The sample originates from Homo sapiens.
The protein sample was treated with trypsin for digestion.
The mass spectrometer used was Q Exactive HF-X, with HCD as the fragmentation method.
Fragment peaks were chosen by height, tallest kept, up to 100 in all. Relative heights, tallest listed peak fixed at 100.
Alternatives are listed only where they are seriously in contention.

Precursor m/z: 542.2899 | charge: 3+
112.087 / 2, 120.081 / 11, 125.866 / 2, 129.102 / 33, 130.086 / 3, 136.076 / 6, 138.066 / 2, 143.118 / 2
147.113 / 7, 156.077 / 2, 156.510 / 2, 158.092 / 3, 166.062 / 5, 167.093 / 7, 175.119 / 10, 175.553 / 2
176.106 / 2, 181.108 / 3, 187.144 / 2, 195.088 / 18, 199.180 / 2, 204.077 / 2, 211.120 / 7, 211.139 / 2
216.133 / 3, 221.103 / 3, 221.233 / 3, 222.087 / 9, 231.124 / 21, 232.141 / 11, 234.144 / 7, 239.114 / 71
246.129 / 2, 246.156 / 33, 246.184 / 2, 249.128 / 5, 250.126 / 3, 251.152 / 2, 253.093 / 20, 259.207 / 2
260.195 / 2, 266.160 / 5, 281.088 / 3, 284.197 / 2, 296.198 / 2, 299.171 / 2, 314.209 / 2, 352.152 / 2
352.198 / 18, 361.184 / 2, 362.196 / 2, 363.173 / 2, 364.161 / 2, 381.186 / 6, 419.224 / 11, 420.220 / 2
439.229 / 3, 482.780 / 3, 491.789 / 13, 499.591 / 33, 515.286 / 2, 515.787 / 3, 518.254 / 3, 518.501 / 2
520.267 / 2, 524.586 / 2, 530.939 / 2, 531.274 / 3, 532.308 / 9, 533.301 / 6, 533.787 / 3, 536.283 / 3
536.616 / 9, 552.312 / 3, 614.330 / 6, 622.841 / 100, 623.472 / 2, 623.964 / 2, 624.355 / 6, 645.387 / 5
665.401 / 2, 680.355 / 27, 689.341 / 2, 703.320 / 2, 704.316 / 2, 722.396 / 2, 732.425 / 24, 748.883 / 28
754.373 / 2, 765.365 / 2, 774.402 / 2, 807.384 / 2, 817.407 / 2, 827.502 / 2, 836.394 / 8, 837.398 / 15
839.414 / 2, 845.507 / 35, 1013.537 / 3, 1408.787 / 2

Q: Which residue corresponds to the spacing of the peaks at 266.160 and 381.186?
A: The difference is 115.026, which corresponds to aspartate (D), residue mass 115.027.

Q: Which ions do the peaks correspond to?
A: y1 = 175.119; y2 = 232.141; y3 = 361.184; y10++ = 622.841; y11++ = 680.355; y12++ = 748.883; y12+++ = 499.591; b2 = 266.160; b3 = 381.186; y1-NH3 = 158.092; y10-NH3++ = 614.330; b3-H2O = 363.173; b3-NH3 = 364.161; parent-H2O+++ = 536.283; parent-NH3+++ = 536.616; imm(R-NH3) = 112.087; imm(F) = 120.081

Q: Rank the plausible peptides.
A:
1. KHDPLLREFQEGR (prob. 99%)